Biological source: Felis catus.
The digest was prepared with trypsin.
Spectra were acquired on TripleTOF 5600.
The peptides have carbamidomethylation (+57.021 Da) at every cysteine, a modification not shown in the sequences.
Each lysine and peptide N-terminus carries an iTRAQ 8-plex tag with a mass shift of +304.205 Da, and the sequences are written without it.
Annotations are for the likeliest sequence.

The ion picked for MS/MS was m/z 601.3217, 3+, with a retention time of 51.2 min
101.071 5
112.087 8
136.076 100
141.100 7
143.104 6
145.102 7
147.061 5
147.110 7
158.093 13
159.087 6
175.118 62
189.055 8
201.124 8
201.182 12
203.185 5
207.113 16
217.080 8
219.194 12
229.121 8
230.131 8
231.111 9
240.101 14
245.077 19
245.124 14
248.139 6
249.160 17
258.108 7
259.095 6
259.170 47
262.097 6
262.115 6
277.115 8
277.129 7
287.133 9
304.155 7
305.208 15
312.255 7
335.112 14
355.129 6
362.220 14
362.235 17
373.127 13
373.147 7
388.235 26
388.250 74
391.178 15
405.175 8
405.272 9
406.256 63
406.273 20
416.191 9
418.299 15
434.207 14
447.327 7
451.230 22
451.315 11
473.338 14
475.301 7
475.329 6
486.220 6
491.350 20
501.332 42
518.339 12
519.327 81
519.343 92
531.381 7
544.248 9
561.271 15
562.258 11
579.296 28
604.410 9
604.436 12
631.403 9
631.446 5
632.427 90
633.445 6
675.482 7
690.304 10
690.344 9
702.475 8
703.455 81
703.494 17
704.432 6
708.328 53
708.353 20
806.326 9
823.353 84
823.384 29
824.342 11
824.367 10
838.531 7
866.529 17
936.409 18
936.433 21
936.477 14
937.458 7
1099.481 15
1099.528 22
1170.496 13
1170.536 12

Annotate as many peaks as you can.
175.118 y1+ +R, 304.155 y2+ +E, 451.230 y3+ +F, 579.296 y4+ +Q, 708.328 y5+ +E, 823.353 y6+ +D, 936.433 y7+ +I, 1099.481 y8+ +Y, 1170.536 y9+ +A, 406.256 b1+ +T, 519.343 b2+ +I, 632.427 b3+ +I, 703.455 b4+ +A, 866.529 b5+ +Y, 158.093 y1-NH3+, 287.133 y2-NH3+, 434.207 y3-NH3+, 561.271 y4-H2O+, 562.258 y4-NH3+, 690.304 y5-H2O+, 806.326 y6-NH3+, 690.344 y11-NH3++, 501.332 b2-H2O+, 491.350 a2+, 604.436 a3+, 838.531 a5+, 217.080 internal DE-CO, 245.077 internal DE, 258.108 internal EQ, 277.115 internal FE, 405.175 internal EQF, 486.220 internal IDEQ, 101.071 Imm-Q, 112.087 Imm-R-NH3, 136.076 Imm-Y

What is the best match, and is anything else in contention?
{"TIIAYIDEQFER": "almost certain"}